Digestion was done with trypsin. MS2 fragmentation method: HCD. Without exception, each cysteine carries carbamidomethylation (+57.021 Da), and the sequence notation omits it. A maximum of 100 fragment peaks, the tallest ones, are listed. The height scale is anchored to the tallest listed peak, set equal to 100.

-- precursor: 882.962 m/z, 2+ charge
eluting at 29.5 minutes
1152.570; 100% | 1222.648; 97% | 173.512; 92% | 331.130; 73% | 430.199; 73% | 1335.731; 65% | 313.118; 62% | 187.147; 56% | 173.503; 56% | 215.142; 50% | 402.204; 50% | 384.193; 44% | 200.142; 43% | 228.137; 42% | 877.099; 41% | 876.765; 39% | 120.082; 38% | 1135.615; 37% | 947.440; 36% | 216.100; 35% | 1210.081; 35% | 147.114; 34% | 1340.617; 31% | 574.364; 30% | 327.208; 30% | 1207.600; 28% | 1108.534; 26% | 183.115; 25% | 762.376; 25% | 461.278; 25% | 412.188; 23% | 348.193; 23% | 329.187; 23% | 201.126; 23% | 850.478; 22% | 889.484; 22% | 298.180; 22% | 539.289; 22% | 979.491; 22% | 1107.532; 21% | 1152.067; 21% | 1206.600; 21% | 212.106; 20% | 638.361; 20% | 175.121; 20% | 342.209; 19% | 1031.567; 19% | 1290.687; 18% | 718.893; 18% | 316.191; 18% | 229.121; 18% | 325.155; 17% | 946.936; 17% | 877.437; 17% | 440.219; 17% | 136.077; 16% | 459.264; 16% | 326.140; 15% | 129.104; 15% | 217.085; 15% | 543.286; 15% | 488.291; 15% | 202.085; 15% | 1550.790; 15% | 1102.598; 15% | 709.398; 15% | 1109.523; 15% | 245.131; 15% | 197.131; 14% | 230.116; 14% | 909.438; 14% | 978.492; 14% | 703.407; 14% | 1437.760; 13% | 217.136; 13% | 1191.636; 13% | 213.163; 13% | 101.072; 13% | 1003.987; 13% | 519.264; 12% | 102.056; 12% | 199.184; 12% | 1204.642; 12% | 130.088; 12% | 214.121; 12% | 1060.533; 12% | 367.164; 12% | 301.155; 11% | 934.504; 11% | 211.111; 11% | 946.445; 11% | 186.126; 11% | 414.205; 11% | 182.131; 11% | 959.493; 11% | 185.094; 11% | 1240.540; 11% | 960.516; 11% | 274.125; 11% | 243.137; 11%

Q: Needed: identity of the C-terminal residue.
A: Residue: lysine (K).

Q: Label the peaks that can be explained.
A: y11+ at 1222.648, b3+ at 331.130, b4+ at 430.199, y12+ at 1335.731, b3-H2O+ at 313.118, a4+ at 402.204, imm F at 120.082, y10+ at 1135.615, y1+ at 147.114, y5+ at 574.364, int(NVI) at 327.208, y4+ at 461.278, b4-H2O+ at 412.188, y3+ at 348.193, y7+ at 850.478, y1-H2O+ at 129.104, b2+ at 217.085, b5+ at 543.286, y13-NH3++ at 709.398, y6+ at 703.407, a1+ at 102.056, y11-H2O+ at 1204.642, y1-NH3+ at 130.088, int(SNV) at 301.155

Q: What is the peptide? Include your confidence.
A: ESNVISGDIFELINSK
Confidence in the match: confident, 99%

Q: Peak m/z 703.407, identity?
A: m/z 703.407 is y6+: the last 6 residues (ELINSK), charge 1+.